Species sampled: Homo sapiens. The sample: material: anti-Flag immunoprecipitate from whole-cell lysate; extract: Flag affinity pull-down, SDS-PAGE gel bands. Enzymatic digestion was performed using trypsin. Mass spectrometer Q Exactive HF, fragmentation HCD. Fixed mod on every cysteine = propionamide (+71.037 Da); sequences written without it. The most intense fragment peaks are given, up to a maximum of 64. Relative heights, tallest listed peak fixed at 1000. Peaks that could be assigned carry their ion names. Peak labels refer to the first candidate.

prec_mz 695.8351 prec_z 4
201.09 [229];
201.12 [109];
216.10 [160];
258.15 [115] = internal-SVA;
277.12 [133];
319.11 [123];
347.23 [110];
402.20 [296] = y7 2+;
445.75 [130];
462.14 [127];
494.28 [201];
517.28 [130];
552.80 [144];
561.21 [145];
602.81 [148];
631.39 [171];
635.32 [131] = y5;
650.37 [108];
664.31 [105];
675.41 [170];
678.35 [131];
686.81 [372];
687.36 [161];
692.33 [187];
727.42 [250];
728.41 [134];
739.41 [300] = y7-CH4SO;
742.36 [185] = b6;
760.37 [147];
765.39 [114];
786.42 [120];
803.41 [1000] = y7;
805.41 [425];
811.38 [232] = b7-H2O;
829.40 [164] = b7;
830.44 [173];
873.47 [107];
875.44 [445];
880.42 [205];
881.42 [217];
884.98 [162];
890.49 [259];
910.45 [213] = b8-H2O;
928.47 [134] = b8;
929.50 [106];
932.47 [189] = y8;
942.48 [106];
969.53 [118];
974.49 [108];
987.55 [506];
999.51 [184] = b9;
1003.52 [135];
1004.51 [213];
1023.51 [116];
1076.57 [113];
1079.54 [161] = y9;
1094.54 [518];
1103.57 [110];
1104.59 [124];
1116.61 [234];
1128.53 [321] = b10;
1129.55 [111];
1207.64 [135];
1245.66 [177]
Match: AYHEQLSVAEITNACFEPANQM(+15.99)VK - 90%
PTMs: oxidation on M22 | Elemental formula: C120H186N32O40S2 | Monoisotopic mass: 2779.2946 Da | Matched intensity: 29% | Backbone bonds with an ion: 9 of 23 | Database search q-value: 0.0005 | Measured neutral mass: 2779.311 Da | Residues the ladder does not order: A1-L6, I11-C15, P18-A19, N20-K24